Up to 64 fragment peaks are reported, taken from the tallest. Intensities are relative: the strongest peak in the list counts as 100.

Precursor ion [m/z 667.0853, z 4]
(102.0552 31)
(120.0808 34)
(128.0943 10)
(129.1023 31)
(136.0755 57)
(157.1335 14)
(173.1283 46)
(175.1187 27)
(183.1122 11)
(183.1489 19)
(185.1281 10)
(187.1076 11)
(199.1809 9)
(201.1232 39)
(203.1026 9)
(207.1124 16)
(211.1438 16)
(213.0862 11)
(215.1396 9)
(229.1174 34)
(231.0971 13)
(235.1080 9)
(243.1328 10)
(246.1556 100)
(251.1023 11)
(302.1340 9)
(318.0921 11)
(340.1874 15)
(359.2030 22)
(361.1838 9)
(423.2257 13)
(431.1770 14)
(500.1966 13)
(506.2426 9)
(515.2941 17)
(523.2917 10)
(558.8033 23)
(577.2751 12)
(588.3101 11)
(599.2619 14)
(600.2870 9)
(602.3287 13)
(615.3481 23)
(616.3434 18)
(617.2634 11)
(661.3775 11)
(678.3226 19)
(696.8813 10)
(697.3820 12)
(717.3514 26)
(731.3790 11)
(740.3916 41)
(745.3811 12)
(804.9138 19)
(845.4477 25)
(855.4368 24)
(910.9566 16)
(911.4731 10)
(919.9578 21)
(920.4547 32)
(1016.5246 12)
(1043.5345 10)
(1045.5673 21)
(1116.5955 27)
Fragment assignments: Imm-E 102.06 | Imm-Y 136.08 | internal-LA-CO 157.13 | y(1) 175.12 | internal-PL-CO 183.15 | internal-LA 185.13 | internal-VS 187.11 | a(2) 201.12 | internal-ET-CO 203.10 | internal-PL 211.14 | internal-ET-H2O 213.09 | internal-LE-CO 215.14 | b(2) 229.12 | internal-ET 231.10 | internal-LE 243.13 | y(2) 246.16 | internal-SY 251.10 | internal-SDV 302.13 | internal-DSD 318.09 | internal-PLE 340.19 | y(3) 361.18 | y(7)²⁺ 423.23 | b(4) 431.18 | y(10)²⁺ 558.80 | y(5) 588.31 | b(6)-H2O 599.26 | y(11)²⁺ 615.35 | y(12)²⁺ 696.88 | y(12)²⁺ M+1 697.38 | y(6) 717.35 | y(13)²⁺ 740.39 | y(14)²⁺ 804.91 | y(7) 845.45 | y(15)²⁺ 855.44 | y(16)-H2O²⁺ 910.96 | y(16)²⁺ 919.96 | y(16)²⁺ M+1 920.45 | y(18)-NH3²⁺ 1016.52 | y(9) 1045.57 | y(10) 1116.60
Shortlist:
  LDSDVSPLETESYLASLKENIDAR (99%)
Mods: none | Calculated mass: 2664.3130 Da | Error: -0.3 ppm | Matched intensity: 70% | Bonds covered: 16 of 23 | Protein match: Ropporin-1-like protein (ROPN1L, Q96C74) | Residues: 178-201 | Organism: Homo sapiens | Observed mass: 2664.312 Da | Order not shown by the fragments: L1-D2, S3-D4, V5-L8, S16-L17, N20-I21

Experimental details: Organism(s): Homo sapiens. Experimental condition: material: ejaculated spermatozoa. Enzyme used for proteolysis: trypsin. Fragmentation mode: HCD.